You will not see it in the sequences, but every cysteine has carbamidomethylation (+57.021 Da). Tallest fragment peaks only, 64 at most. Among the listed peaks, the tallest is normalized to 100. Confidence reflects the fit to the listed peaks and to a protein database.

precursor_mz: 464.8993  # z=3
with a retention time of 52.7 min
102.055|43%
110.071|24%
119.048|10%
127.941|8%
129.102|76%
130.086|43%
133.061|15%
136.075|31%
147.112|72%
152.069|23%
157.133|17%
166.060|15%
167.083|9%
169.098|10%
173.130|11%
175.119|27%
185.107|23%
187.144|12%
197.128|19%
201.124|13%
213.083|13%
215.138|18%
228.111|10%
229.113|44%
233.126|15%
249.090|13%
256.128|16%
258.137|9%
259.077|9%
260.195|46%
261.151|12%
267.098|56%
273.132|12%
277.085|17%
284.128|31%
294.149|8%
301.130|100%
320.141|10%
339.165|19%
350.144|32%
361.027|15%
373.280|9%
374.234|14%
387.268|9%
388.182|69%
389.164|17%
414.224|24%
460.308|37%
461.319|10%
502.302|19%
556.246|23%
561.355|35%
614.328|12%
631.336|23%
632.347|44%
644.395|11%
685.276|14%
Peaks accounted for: 147.11: y1 +K | 260.20: y2 +L | 373.28: y3 +L | 187.14: y3 2+ | 460.31: y4 +S | 561.36: y5 +T | 301.13: b2 +YH | 556.25: b5 +SPA | 129.10: y1-H2O | 130.09: y1-NH3 | 644.40: y6-CH4SO | 273.13: a2 | 256.13: internal SPA | 102.06: imm(E) | 110.07: imm(H) | 136.08: imm(Y)
Suggested sequence: YHSPAEM[+15.9949]TSLLK
P(correct): 0.99
Error: +0.4 ppm
Share of listed intensity explained: 43%
Neutral mass: 1391.676 Da
Order taken from the database: Y1-H2, S3-A5, E6-M7

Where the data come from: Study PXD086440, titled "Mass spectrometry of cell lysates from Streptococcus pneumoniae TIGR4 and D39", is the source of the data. Species in the dataset: Streptococcus pneumoniae TIGR4 and Streptococcus pneumoniae D39. Filtered lysates separated on Superdex 75 SEC; fractions 4-5 concentrated (10 kDa cutoff), run on 12% SDS-PAGE, Coomassie-stained bands excised and trypsin-digested; LC-MS/MS on Q Exactive HF. Sample details: strain: TIGR4; genotype: wild type; material: cell lysate; extract: size-exclusion fractions 4-5, >10 kDa, SDS-PAGE band. Digestion enzyme: trypsin. Recorded on Q Exactive HF.